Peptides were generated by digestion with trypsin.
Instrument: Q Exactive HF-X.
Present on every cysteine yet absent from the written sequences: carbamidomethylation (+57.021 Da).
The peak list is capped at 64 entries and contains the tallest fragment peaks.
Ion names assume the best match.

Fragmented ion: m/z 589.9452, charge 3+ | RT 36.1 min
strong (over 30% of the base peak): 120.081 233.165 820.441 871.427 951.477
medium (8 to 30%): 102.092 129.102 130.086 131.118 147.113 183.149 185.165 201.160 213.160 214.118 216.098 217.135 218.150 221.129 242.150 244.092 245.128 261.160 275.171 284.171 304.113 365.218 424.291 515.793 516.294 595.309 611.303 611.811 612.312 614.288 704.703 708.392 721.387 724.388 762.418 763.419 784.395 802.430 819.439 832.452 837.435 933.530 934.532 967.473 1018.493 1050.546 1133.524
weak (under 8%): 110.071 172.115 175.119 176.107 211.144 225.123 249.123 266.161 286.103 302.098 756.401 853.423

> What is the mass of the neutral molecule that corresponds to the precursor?
Mass (neutral) 1766.814 Da, computed as (m/z − 1.00728) × 3.

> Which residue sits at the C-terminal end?
Lysine, K.

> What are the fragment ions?
m/z 147.113: y1 +K
m/z 284.171: y2 +H
m/z 614.288: y5 +TND
m/z 784.395: y7 +GI
m/z 871.427: y8 +S
m/z 1018.493: y9 +F
m/z 1133.524: y10 +D
m/z 261.160: b2 +IF
m/z 129.102: y1-18
m/z 130.086: y1-17
m/z 266.161: y2-18
m/z 853.423: y8-18
m/z 233.165: a2
m/z 286.103: int. TSD-18
m/z 302.098: int. DAD
m/z 304.113: int. TSD
m/z 110.071: imm. H
m/z 120.081: imm. F

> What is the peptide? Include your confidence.
IFTSDADFSGITNDHK
Conf.: 99%

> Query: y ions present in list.
y1, y2, y5, y7, y8, y9 and y10.

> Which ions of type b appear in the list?
b2.

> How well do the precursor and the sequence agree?
Error +1.5 ppm vs. calculated m/z 589.9443.